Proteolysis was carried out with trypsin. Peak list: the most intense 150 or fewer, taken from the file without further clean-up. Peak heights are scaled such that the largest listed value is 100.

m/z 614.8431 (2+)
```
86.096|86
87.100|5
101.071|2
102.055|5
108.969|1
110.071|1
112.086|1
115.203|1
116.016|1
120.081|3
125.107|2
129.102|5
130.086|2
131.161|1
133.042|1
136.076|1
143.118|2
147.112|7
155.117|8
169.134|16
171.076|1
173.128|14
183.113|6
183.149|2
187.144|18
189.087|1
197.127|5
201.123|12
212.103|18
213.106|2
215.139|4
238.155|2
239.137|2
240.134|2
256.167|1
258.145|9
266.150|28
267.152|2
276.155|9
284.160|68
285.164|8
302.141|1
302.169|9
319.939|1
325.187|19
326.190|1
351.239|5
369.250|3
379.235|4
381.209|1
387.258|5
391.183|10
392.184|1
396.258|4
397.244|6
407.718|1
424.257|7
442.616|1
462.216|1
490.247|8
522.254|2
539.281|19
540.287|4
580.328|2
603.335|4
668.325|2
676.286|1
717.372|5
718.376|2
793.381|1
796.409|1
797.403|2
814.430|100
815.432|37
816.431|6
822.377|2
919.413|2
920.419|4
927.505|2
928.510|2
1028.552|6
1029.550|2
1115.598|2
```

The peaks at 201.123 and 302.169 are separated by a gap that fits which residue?
The two peaks differ by 101.046; this matches threonine (T), residue mass 101.048.

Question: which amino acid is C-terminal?
K, that is, lysine.

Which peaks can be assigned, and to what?
147.112,y1
276.155,y2
391.183,y3
490.247,y4
603.335,y5
717.372,y6
814.430,y7
407.718,y7++
927.505,y8
1028.552,y9
1115.598,y10
201.123,b2
302.169,b3
129.102,y1-H2O
130.086,y1-NH3
258.145,y2-H2O
796.409,y7-H2O
797.403,y7-NH3
183.113,b2-H2O
284.160,b3-H2O
397.244,b4-H2O
173.128,a2
171.076,ST-H2O internal
187.144,TI-CO internal
189.087,ST internal
197.127,TI-H2O internal
212.103,PN internal
215.139,TI internal
325.187,IPN internal
424.257,PNLV internal
539.281,PNLVD internal
668.325,PNLVDE internal
86.096,immonium L/I
102.055,immonium E
87.100,immonium L/I isotope
213.106,PN internal isotope
285.164,b3-H2O isotope
326.190,IPN internal isotope
392.184,y3 isotope
540.287,PNLVD internal isotope
718.376,y6 isotope
815.432,y7 isotope
816.431,y7 2nd isotope
1029.550,y9 isotope

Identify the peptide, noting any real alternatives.
LSTIPNLVDEK (prob. 0.99)

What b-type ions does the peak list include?
b2 and b3.

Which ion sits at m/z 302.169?
Peak at m/z 302.169, assigned b3: the first 3 residues (LST), charge 1+.

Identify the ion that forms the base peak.
Assignment for m/z 814.430: y7, i.e. the last 7 residues (PNLVDEK), charge 1+.

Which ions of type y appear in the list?
y1, y2, y3, y4, y5, y6, y7, y8, y9 and y10.